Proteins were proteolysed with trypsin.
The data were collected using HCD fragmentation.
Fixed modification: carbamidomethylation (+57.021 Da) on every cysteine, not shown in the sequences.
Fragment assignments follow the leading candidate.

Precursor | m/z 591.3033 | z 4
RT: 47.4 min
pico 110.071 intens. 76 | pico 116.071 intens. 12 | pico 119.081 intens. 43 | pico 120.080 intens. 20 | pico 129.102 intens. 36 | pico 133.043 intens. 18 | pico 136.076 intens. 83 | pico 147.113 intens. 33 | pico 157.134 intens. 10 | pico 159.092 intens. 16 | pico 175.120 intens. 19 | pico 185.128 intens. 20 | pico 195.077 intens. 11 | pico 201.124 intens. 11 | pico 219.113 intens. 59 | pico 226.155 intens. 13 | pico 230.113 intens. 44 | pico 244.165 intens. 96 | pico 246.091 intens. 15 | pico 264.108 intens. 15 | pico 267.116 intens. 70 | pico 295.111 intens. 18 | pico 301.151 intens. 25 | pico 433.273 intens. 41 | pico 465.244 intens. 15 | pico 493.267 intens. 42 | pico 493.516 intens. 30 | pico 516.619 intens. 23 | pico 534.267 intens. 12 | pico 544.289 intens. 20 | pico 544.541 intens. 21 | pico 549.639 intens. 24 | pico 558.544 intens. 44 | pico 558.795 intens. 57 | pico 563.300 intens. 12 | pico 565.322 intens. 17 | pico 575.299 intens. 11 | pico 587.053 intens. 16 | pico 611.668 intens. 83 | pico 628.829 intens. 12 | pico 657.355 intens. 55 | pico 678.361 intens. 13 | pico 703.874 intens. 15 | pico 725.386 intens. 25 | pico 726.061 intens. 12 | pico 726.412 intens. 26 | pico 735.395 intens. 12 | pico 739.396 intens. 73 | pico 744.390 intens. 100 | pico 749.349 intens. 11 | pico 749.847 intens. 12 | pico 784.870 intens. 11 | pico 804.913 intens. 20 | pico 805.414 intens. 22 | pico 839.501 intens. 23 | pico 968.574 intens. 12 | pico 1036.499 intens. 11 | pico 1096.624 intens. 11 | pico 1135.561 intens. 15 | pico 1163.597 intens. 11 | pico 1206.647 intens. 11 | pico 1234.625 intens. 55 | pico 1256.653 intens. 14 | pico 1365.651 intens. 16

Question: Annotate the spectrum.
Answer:
- y20^3, 744.39
- y16^3, 611.67
- immonium H, 110.07
- y20^4 isotope, 558.80
- y17^3, 657.36
- y20^4, 558.54
- y8^2, 433.27
- y19^3, 725.39
- y15^3, 549.64
- y14^3, 516.62
- y19^4 isotope, 544.54
- y19^4, 544.29
- immonium F, 120.08
- y1, 175.12
- y5-NH3, 565.32
- prec-NH3^4, 587.05
- immonium W, 159.09
- b3, 246.09
- b13^2 isotope, 749.85
- b13^2, 749.35

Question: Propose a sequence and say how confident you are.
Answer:
#1 MGGFHWVPRDAQDALVPRGPR (0.99)